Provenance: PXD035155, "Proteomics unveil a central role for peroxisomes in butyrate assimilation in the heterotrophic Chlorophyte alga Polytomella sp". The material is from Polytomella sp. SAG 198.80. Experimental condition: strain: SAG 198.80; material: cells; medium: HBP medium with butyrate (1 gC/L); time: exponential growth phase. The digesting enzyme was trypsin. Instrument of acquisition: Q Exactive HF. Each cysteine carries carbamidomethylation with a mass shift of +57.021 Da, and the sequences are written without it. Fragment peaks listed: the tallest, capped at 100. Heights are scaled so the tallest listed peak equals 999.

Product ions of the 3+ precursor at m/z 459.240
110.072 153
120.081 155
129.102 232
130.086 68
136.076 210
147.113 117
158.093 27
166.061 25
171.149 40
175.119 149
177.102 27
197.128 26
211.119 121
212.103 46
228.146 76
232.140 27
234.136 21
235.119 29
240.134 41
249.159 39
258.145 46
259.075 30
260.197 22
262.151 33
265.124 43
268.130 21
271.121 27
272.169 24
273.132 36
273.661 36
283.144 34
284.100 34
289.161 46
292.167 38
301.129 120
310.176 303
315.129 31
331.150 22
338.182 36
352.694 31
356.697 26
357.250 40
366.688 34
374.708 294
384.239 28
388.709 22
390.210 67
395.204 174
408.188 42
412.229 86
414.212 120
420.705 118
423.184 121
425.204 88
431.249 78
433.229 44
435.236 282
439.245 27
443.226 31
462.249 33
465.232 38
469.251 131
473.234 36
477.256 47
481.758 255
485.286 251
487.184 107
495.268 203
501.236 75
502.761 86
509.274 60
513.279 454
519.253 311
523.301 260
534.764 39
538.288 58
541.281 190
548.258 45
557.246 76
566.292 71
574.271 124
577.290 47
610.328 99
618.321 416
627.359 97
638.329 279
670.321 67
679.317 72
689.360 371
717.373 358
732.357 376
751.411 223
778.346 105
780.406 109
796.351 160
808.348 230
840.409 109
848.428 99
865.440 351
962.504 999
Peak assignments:
m/z 175.119: y1 +R
m/z 232.140: y2 +G
m/z 395.204: y3 +Y
m/z 523.301: y4 +K
m/z 262.151: y4^2+
m/z 638.329: y5 +D
m/z 751.411: y6 +I
m/z 865.440: y7 +N
m/z 433.229: y7^2+
m/z 962.504: y8 +P
m/z 481.758: y8^2+
m/z 414.212: b3 +IYH
m/z 158.093: y1-NH3
m/z 848.428: y7-NH3
m/z 473.234: y8-NH3^2+
m/z 541.281: y9-H2O^2+
m/z 249.159: a2
m/z 462.249: int. HPNI
m/z 110.072: Imm-H
m/z 136.076: Imm-Y
Leading candidate: IYHPNIDKYGR (99%)
Calculated mass: 1374.7044 Da | Backbone bonds with an ion: 8 of 10